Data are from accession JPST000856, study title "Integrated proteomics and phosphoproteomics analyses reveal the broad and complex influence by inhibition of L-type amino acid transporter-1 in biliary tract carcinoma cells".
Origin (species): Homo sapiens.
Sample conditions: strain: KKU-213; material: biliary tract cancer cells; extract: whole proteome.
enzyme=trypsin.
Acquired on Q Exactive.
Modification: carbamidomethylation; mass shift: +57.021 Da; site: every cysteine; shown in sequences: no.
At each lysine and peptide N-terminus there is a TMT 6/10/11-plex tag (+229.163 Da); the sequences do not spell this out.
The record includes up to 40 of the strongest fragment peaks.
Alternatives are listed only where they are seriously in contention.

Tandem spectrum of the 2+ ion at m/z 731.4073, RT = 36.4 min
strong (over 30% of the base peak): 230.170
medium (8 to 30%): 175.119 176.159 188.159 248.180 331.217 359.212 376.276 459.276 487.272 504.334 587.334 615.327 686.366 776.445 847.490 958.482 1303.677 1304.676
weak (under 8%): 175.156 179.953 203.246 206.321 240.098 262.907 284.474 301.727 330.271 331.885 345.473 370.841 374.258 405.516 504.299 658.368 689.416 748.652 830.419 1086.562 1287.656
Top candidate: EQQASGQQK
Posterior probability: 0.99
Monoisotopic mass: 1460.7989 Da
Error: +0.8 ppm
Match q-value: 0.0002
Species: Homo sapiens
Observed mass: 1460.800 Da
Peak assignments: [(230.170, "tag ion"), (331.217, "a1"), (359.212, "b1"), (376.276, "y1"), (459.276, "a2"), (487.272, "b2"), (504.334, "y2"), (587.334, "a3"), (615.327, "b3"), (658.368, "a4"), (686.366, "b4"), (689.416, "y4"), (776.445, "y5"), (830.419, "b6"), (847.490, "y6"), (958.482, "b7")]